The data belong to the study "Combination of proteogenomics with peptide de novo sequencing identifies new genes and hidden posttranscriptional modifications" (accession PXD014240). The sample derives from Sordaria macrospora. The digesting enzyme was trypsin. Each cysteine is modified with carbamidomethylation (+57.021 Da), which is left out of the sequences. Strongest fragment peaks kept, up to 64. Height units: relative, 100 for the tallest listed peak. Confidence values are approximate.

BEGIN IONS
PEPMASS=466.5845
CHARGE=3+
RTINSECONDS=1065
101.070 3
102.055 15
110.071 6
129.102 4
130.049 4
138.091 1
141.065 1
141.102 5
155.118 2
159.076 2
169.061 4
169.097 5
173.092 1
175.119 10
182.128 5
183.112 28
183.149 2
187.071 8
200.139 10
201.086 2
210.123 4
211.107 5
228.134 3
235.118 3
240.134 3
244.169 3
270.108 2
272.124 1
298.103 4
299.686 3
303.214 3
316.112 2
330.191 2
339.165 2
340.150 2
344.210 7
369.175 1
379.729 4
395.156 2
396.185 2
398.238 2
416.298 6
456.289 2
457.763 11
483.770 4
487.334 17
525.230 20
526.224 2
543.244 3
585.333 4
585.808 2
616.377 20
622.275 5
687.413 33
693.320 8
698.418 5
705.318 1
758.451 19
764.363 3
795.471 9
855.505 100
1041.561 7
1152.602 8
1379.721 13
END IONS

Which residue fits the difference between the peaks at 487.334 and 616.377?
Here the gap is 129.043, a match for glutamate (E) with its residue mass of 129.043.

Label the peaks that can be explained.
ion	m/z
a1	101.070
immonium E	102.055
int(PA-CO)	141.102
int(EG-CO)	159.076
int(EG-H2O)	169.061
int(PA)	169.097
int(AE-CO)	173.092
y1	175.119
int(EG)	187.071
a2	200.139
int(AE)	201.086
b2-H2O	210.123
b2-NH3	211.107
b2	228.134
int(PAA)	240.134
y4²⁺	244.169
int(AAE)	272.124
int(EGE-H2O)	298.103
y5-H2O²⁺	299.686
y2	303.214
int(EGE)	316.112
b3-H2O	339.165
b3-NH3	340.150
y6²⁺	344.210
int(EPAA)	369.175
y7²⁺	379.729
b4-H2O	396.185
y3	416.298
y9-H2O²⁺	483.770
y4	487.334
b5-H2O	525.230
b5	543.244
y11²⁺	585.808
y5	616.377
y6	687.413
b7-H2O	693.320
y7	758.451
b8-H2O	764.363
y8	855.505
y10	1041.561
y11-H2O	1152.602

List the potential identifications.
* QVEGEPAAEALKR, probability 99%
Probably co-isolated: HPLEALPR (2+, m/z 466.77): b2 235.118, y4 456.289, y5 585.333, y6 698.418, y7 795.471